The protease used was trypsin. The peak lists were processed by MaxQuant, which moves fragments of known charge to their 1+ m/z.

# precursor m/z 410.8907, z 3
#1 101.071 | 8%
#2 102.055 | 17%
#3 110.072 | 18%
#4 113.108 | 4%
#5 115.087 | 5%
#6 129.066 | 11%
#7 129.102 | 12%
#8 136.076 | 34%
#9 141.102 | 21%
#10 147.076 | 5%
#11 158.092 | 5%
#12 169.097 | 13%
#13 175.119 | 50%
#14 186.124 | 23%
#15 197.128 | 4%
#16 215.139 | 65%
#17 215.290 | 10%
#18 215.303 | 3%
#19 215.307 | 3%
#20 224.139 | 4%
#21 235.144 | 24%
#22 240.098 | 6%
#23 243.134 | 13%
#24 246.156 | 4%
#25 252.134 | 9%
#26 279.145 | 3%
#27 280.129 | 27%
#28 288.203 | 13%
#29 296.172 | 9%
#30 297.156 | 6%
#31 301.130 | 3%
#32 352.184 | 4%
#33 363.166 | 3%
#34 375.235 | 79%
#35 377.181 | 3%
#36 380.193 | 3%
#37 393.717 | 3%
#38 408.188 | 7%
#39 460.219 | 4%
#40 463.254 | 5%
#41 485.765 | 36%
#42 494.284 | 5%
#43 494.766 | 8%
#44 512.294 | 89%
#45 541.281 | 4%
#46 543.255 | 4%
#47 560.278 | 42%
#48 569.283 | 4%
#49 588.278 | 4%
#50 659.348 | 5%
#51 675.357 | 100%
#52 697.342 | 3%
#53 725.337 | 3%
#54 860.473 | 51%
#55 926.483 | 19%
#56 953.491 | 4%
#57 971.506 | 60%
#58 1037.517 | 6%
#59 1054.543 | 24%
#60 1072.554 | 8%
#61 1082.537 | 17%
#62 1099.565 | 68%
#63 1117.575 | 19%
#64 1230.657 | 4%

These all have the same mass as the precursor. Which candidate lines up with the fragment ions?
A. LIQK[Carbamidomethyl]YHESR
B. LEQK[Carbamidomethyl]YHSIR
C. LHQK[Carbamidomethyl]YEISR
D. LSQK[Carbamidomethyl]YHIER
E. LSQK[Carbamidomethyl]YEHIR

Best fit: B
Counting the matched b and y ions gives 2 for A, 9 for B, 3 for C, 2 for D and 3 for E.

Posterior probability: 0.90
Peak assignments:
675.357	y5
512.294	y4
375.235	y3
1099.565	y8-H2O
215.139	a2
971.506	y7-NH3
860.473	y6
175.119	y1
485.765	y7-H2O²⁺
136.076	imm Y
1117.575	y8
110.072	imm H
102.055	imm E
243.134	b2
288.203	y2
494.766	y7²⁺
101.071	imm Q
494.284	y4-H2O
158.092	y1-NH3
1230.657	p
301.130	YH internal